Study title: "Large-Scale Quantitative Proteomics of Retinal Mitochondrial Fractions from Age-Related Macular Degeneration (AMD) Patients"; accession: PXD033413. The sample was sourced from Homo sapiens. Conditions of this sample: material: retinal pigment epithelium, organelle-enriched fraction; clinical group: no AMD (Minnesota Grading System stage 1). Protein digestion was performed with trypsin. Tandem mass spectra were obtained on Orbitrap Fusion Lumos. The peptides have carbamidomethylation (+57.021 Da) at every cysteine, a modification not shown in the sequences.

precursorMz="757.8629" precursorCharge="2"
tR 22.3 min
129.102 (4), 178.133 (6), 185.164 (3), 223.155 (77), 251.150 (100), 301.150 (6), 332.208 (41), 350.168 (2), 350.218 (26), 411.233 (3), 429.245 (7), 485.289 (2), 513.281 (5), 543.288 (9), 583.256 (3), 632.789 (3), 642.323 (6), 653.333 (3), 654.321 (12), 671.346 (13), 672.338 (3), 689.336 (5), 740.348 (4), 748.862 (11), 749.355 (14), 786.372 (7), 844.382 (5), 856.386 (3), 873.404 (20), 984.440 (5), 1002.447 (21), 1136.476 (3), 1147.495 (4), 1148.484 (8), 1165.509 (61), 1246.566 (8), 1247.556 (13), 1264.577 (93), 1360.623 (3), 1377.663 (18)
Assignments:
301.150 y3
429.245 y4
543.288 y5
671.346 y6
786.372 y7
873.404 y8
1002.447 y9
1165.509 y10
583.256 y10++
1264.577 y11
632.789 y11++
1377.663 y12
689.336 y12++
251.150 b2
350.218 b3
513.281 b4
642.323 b5
844.382 b7
129.102 y1-H2O
411.233 y4-H2O
653.333 y6-H2O
654.321 y6-NH3
856.386 y8-NH3
984.440 y9-H2O
1147.495 y10-H2O
1148.484 y10-NH3
1246.566 y11-H2O
1247.556 y11-NH3
332.208 b3-H2O
223.155 a2
485.289 a4
748.862 prec-H2O++
749.355 prec-NH3++
Best candidate: HLVYESDQNKD[Dehydrated]GK, highly likely
Formula: C65H99N19O23
Monoisotopic mass: 1513.7161 Da
Source protein: Calumenin (CALU, O43852)
Protein positions: 272-284
Observed mass: 1513.711 Da
Residues the ladder does not order: D11-K13